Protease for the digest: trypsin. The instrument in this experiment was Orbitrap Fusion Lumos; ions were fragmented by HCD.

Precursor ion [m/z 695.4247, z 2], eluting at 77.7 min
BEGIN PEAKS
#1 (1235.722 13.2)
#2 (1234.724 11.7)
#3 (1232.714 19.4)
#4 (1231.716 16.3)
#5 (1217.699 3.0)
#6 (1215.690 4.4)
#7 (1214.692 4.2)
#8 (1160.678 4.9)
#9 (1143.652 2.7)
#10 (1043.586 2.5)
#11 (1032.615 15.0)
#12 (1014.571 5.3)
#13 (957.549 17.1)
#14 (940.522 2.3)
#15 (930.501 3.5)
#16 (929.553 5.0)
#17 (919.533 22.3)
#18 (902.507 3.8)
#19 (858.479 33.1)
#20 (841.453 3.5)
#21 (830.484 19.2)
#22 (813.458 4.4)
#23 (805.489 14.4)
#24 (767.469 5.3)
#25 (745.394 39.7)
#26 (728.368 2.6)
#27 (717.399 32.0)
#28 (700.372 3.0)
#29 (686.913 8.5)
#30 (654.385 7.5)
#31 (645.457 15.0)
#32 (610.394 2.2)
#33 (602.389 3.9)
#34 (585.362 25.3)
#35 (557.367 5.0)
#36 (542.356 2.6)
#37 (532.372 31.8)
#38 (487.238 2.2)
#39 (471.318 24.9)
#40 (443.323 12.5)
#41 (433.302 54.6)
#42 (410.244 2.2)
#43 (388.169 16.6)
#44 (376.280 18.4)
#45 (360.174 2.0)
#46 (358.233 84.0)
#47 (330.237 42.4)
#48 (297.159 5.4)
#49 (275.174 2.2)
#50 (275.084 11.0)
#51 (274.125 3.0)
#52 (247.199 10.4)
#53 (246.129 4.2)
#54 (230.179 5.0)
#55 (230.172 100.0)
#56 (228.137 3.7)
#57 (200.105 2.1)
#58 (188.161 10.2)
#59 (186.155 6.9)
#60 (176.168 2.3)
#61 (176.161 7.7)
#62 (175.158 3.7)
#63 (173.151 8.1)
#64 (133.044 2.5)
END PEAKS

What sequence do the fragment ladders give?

Precursor record: m/z 695.4247 | charge 2+ | neutral mass 1388.835 Da.

y series | from C-terminus | start H2O + H+ (19.018):
y1 376.280: +357.262 = K(+229.16)
y2 433.302: +57.022 = G
y3 532.372: +99.070 = V
y4 645.457: +113.085 = L/I
y5 805.489: +160.032 = C(+57.02)
y6 919.533: +114.044 = N
y7 1032.615: +113.082 = L/I
From the last y ion to the intact peptide (MH+): 357.23 = Q with the terminal +229.16

The b series is read from the N-terminus and starts from a proton (1.007):
b1 358.233: +357.226 = Q with the terminal +229.16
b2 471.318: +113.085 = L/I
b3 585.362: +114.044 = N
b4 745.394: +160.032 = C(+57.02)
b5 858.479: +113.085 = L/I
b6 957.549: +99.070 = V
b7 1014.571: +57.022 = G
Final b -> MH+ less water: 357.26 = K(+229.16)

The spectrum is assigned to [TMT6plex]-QINC[Carbamidomethyl]LVGK[TMT6plex], calculated mass 1388.822 Da. Caveat: nothing in these steps tells L from I.

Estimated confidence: 99%
Interpreted peaks: cleaved tag = 230.172 | b1 = 358.233 | y2 = 433.302 | a1 = 330.237 | b4 = 745.394 | b5 = 858.479 | a4 = 717.399 | y3 = 532.372 | b3 = 585.362 | b2 = 471.318 | y6 = 919.533 | a5 = 830.484 | y1 = 376.280 | b6 = 957.549 | INC[Carbamidomethyl] internal = 388.169 | y4 = 645.457 | y7 = 1032.615 | y5 = 805.489 | a2 = 443.323 | NC[Carbamidomethyl] internal = 275.084 | p-NH3(2+) = 686.913 | b7 = 1014.571 | a3 = 557.367 | a6 = 929.553 | C[Carbamidomethyl]L-CO internal = 246.129 | y6-NH3 = 902.507 | IN internal = 228.137 | b5-NH3 = 841.453 | C[Carbamidomethyl]L internal = 274.125 | b4-NH3 = 728.368 | immonium C(cam) = 133.044 | b6-NH3 = 940.522 | NC[Carbamidomethyl]LV internal = 487.238